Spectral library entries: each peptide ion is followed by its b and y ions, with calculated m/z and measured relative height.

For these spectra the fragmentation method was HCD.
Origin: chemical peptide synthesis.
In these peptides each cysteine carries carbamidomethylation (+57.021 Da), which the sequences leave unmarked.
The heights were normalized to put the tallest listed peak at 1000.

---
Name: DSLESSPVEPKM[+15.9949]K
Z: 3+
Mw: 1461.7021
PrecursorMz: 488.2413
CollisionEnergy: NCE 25
mzs: [147.113,203.066,260.152,294.148,316.150,422.733,445.193,466.250,509.766,519.296,574.287,630.829,648.339,674.345,747.407,844.460,931.492,1018.524]
intensities: [20,260,20,20,70,400,50,210,750,170,1000,600,60,20,20,130,30,20]
label: ["y(1)+","b(2)+","y(4)++","y(2)+","b(3)+","y(7)++","b(4)+","y(8)++","y(9)++","y(4)+","y(10)++","y(11)++","y(5)+","y(12)++","y(6)+","y(7)+","y(8)+","y(9)+"]

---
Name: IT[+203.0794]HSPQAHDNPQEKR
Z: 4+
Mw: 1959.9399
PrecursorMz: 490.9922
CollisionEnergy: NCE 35
mzs: [175.119,303.214,329.188,386.209,432.257,440.553,443.723,469.564,512.252,515.250,547.771,560.315,611.800,657.368,660.326,703.842,771.411,886.438,1023.497,1094.534,1319.645]
intensities: [370,480,250,100,140,30,30,30,230,600,140,90,70,740,930,1000,600,480,310,240,150]
label: ["y(1)+","y(2)+","y(5)++","y(6)++","y(3)+","y(11)+++","y(7)++","y(12)+++","y(8)++","y(13)+++","y(9)++","y(4)+","y(10)++","y(5)+","y(11)++","y(12)++","y(6)+","y(7)+","y(8)+","y(9)+","y(11)+"]

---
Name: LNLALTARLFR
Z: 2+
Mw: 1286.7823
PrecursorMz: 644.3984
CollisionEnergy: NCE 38
mzs: [175.119,228.134,322.187,331.708,341.218,382.232,412.255,435.271,438.774,474.293,530.835,587.856,591.373,626.387,662.410,763.457,853.525,876.541,947.578,966.609,1060.663,1113.678]
intensities: [460,1000,40,20,330,30,110,80,50,80,140,230,20,30,30,80,80,90,100,40,40,80]
label: ["y(1)+","b(2)+","y(2)+","y(5)++","b(3)+","y(6)++","b(4)+","y(3)+","y(7)++","y(8)++","y(9)++","y(10)++","y(4)+","b(6)+","y(5)+","y(6)+","b(8)+","y(7)+","y(8)+","b(9)+","y(9)+","b(10)+"]

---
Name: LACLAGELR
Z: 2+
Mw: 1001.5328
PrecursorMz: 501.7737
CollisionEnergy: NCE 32
mzs: [175.119,185.128,288.203,345.159,409.713,417.246,458.243,474.267,545.304,658.388,818.419,889.456]
intensities: [80,190,220,380,100,20,20,390,1000,550,610,240]
label: ["y(1)+","b(2)+","y(2)+","b(3)+","y(7)++","y(3)+","b(4)+","y(4)+","y(5)+","y(6)+","y(7)+","y(8)+"]

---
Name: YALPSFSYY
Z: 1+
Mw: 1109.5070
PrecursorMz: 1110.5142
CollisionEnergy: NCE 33
mzs: [182.081,235.108,345.145,348.192,432.177,445.245,532.277,579.245,666.277,679.345,763.330,766.377,876.414,929.440]
intensities: [30,660,320,150,80,130,110,90,30,50,1000,50,220,30]
label: ["y(1)+","b(2)+","y(2)+","b(3)+","y(3)+","b(4)+","b(5)+","y(4)+","y(5)+","b(6)+","y(6)+","b(7)+","y(7)+","b(8)+"]

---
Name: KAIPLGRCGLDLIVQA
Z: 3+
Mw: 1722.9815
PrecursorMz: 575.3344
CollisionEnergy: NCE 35
mzs: [200.139,218.114,313.223,317.182,533.813,591.327,647.869,704.411,753.945,1181.646,1294.730]
intensities: [50,240,240,60,30,650,1000,550,120,30,30]
label: ["b(2)+","y(2)+","b(3)+","y(3)+","b(10)++","b(11)++","b(12)++","b(13)++","b(14)++","b(11)+","b(12)+"]

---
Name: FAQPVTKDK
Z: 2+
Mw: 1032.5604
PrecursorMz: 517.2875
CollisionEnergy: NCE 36
mzs: [147.113,219.113,262.140,344.205,347.171,390.235,491.282,590.351,687.404,815.462,886.499]
intensities: [50,240,110,50,90,150,260,90,1000,20,60]
label: ["y(1)+","b(2)+","y(2)+","y(6)++","b(3)+","y(3)+","y(4)+","y(5)+","y(6)+","y(7)+","y(8)+"]

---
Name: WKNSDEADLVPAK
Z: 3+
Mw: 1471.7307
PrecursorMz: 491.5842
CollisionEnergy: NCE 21
mzs: [147.113,207.639,218.150,264.181,315.203,316.145,321.695,357.213,380.667,414.271,416.185,421.735,473.699,527.355,530.241,579.786,631.283,642.382,643.833,713.419,760.326,831.363,842.462,946.390,1059.474]
intensities: [60,20,30,50,1000,130,110,160,360,530,320,20,440,390,160,70,90,690,150,250,170,50,50,130,80]
label: ["y(1)+","y(4)++","y(2)+","y(5)++","y(3)+","b(5)++","y(6)++","y(7)++","b(6)++","y(4)+","b(7)++","y(8)++","b(8)++","y(5)+","b(9)++","y(11)++","b(5)+","y(6)+","y(12)++","y(7)+","b(6)+","b(7)+","y(8)+","b(8)+","b(9)+"]

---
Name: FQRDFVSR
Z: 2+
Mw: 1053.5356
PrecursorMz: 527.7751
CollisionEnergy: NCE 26
mzs: [175.119,262.151,276.134,390.212,432.235,508.288,547.262,623.315,694.331,793.399,880.431]
intensities: [690,190,220,40,130,960,1000,360,80,410,490]
label: ["y(1)+","y(2)+","b(2)+","y(6)++","b(3)+","y(4)+","b(4)+","y(5)+","b(5)+","b(6)+","b(7)+"]

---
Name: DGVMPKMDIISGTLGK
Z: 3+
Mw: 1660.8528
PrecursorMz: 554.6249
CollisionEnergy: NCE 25
mzs: [147.113,173.056,204.134,272.124,281.663,317.218,338.205,403.165,418.266,437.694,475.287,494.236,550.778,562.320,581.829,594.294,630.355,675.404,695.875,745.409,773.920,788.488,874.380,903.515,987.464,1034.555]
intensities: [20,50,50,310,40,20,140,40,30,30,210,40,20,1000,80,30,560,330,800,60,10,20,280,30,560,40]
label: ["y(1)+","b(2)+","y(2)+","b(3)+","y(6)++","y(3)+","y(7)++","b(4)+","y(4)+","b(8)++","y(5)+","b(9)++","b(10)++","y(6)+","y(11)++","b(11)++","y(12)++","y(7)+","y(13)++","y(14)++","y(15)++","y(8)+","b(8)+","y(9)+","b(9)+","y(10)+"]